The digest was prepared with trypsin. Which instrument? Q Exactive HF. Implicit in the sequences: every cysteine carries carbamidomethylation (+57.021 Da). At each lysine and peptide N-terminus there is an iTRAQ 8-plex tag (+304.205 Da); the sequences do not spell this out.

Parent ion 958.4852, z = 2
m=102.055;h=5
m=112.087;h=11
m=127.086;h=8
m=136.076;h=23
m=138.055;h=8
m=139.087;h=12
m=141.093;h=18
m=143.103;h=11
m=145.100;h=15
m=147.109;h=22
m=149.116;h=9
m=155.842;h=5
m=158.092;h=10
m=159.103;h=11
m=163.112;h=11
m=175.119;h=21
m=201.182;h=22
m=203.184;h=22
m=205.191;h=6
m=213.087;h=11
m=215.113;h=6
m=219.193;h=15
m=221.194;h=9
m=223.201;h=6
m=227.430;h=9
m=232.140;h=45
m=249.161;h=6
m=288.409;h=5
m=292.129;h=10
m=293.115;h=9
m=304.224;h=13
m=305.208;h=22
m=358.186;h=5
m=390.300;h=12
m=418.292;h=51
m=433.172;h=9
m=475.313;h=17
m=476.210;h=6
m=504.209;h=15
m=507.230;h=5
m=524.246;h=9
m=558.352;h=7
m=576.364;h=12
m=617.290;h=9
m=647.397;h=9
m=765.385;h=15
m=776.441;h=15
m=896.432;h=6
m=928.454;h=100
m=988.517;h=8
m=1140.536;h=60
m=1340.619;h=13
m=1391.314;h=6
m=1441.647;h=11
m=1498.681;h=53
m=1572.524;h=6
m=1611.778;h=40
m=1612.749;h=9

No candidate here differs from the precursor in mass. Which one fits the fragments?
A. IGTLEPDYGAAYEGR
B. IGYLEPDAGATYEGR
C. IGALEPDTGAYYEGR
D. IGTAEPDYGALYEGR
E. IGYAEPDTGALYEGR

Choice D (IGTAEPDYGALYEGR). Totals of matched b and y ions: 9 for A, 7 for B, 7 for C, 15 for D and 8 for E.

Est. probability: 99%
What each peak is: 102.055: E immonium | 112.087: R-NH3 immonium | 136.076: Y immonium | 158.092: y1-NH3 | 175.119: y1 | 213.087: internal-PD | 215.113: y2-NH3 | 232.140: y2 | 292.129: internal-YGA | 293.115: internal-YE | 390.300: a1 | 418.292: b1 | 433.172: internal-PDYG | 475.313: b2 | 504.209: internal-PDYGA | 507.230: y4-NH3 | 524.246: y4 | 558.352: b3-H2O | 576.364: b3 | 617.290: internal-PDYGAL | 647.397: b4 | 765.385: y7 | 776.441: b5 | 928.454: y8 | 988.517: b7 | 1140.536: y10 | 1340.619: y12 | 1441.647: y13 | 1498.681: y14